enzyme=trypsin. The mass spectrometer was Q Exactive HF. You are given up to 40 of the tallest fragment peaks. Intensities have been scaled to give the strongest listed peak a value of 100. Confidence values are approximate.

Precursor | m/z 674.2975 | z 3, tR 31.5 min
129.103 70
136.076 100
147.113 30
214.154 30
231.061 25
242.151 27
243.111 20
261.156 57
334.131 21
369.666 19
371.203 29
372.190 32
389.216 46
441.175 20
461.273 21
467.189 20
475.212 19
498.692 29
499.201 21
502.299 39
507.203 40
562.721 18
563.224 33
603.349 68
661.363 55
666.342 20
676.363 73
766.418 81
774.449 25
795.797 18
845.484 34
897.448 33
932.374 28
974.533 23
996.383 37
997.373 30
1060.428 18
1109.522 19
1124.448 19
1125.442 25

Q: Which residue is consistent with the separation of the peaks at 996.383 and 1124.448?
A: Spacing 128.065 -> glutamine (Q), residue mass 128.059.

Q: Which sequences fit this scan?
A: M[Oxidation]SM[Oxidation]REVDDQMYTIQNK
Certainty: 99%

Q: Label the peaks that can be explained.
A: {"129.103": "y1-H2O", "136.076": "imm. Y", "147.113": "y1", "214.154": "int IQ-CO", "231.061": "int DD", "242.151": "int IQ", "243.111": "int QN", "261.156": "y2", "334.131": "b5(2+)", "371.203": "y3-H2O", "372.190": "y3-NH3", "389.216": "y3", "441.175": "b7(2+)", "498.692": "b8(2+)", "502.299": "y4", "562.721": "b9(2+)", "603.349": "y5", "766.418": "y6", "897.448": "y7", "932.374": "b8-CH4SO", "996.383": "b8", "1124.448": "b9", "1125.442": "b9 isotope"}

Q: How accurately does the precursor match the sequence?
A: m/z (calc) = 674.2973; error = +0.3 ppm.

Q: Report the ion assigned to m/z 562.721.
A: m/z 562.721 is identified as b9(2+), representing the first 9 residues (MSMREVDDQ), charge 2+.